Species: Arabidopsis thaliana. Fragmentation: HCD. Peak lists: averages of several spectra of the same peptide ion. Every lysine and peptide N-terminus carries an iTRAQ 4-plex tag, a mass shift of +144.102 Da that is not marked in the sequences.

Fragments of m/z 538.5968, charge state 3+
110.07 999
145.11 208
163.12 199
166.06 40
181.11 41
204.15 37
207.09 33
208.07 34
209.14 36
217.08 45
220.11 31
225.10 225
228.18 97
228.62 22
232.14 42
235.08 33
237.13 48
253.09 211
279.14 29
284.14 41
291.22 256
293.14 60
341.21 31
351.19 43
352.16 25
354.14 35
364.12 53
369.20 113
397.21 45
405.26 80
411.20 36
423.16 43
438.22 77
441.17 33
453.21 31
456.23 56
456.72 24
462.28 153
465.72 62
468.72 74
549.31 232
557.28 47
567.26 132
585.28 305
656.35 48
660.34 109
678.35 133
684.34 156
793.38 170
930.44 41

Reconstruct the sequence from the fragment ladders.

Since the precursor at m/z 538.5968 has charge 3+, its neutral mass is 1612.769 Da.

Start at 19.018 (water plus a proton) and follow the y series from the C-terminus:
y1 291.22: +272.20 = K(+144.10)
y2 405.26: +114.04 = N
y3 462.28: +57.02 = G
y4 549.31: +87.03 = S
y5 678.35: +129.04 = E
y6 793.38: +115.03 = D
y7 930.44: +137.06 = H
What is left from the last y ion to MH+: 683.34 = an unresolved gap

b series, read from the N-terminus, starting from a proton (1.007):
b1 232.14: +231.13 = S with the terminal +144.10
b2 369.20: +137.06 = H
b3 456.23: +87.03 = S
b4 585.28: +129.05 = E
b5 684.34: +99.06 = V

SHSEVHDESGNK matches; calculated mass 1612.768 Da.

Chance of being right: 0.99
Fragment annotation:
y(1) +K	291.22
y(2) +N	405.26
y(3) +G	462.28
y(4) +S	549.31
y(5) +E	678.35
y(6) +D	793.38
y(7) +H	930.44
y(7)++	465.72
b(1) +S	232.14
b(2) +H	369.20
b(3) +S	456.23
b(3)++	228.62
b(4) +E	585.28
b(4)++	293.14
b(5) +V	684.34
b(6)++ +H	411.20
b(7)++ +D	468.72
y(5)-H2O	660.34
y(7)-H2O++	456.72
b(2)-H2O	351.19
b(3)-H2O	438.22
b(4)-H2O	567.26
b(4)-H2O++	284.14
a(1)	204.15
a(2)	341.21
a(4)	557.28
a(5)	656.35
HS-H2O internal	207.09
VH-CO internal	209.14
SE internal	217.08
HS internal	225.10
VH internal	237.13
HD internal	253.09
VHD internal	352.16
HSE internal	354.14
HSEV internal	453.21
immonium H	110.07
intact tag	145.11